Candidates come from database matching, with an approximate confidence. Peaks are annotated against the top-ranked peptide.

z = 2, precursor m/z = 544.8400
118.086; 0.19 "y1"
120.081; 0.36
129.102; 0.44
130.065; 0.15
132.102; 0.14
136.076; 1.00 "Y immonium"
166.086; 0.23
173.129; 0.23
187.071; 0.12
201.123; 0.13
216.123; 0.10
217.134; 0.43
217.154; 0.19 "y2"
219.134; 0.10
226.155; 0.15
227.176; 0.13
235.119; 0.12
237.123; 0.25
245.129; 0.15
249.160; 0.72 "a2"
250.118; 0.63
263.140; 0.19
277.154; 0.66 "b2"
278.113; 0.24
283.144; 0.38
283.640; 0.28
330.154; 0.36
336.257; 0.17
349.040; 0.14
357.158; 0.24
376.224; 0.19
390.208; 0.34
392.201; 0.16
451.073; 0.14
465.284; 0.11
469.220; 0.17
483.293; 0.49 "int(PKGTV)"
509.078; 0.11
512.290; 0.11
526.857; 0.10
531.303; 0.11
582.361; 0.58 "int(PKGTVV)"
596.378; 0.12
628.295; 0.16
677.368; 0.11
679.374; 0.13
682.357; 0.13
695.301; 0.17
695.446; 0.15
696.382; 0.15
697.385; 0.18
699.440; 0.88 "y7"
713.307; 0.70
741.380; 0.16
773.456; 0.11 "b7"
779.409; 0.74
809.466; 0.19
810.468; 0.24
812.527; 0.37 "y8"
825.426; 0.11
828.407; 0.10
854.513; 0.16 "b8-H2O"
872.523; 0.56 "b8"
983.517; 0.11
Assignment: YLIPKGTVVV
Confidence in the match: 99%
Mods: none
Chemical formula: C53H89N11O13
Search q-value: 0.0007
Protein: Cytochrome P450 2E1 (CYP2E1, P05181)
Protein positions: 381-390
Protein's organism: Homo sapiens
Residues whose order the peaks leave open: Y1-L2, P4-T7

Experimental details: Sample: Homo sapiens. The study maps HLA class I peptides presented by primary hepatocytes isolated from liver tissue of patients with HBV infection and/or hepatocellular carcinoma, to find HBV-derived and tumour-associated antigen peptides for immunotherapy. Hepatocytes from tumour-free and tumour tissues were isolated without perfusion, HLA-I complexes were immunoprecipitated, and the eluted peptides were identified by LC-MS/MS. Experimental condition: extract: HLA-I bound peptides (immunoprecipitation). Which protease was used? None; the peptides were measured undigested. Recorded with HCD fragmentation (instrument: Orbitrap Fusion Lumos).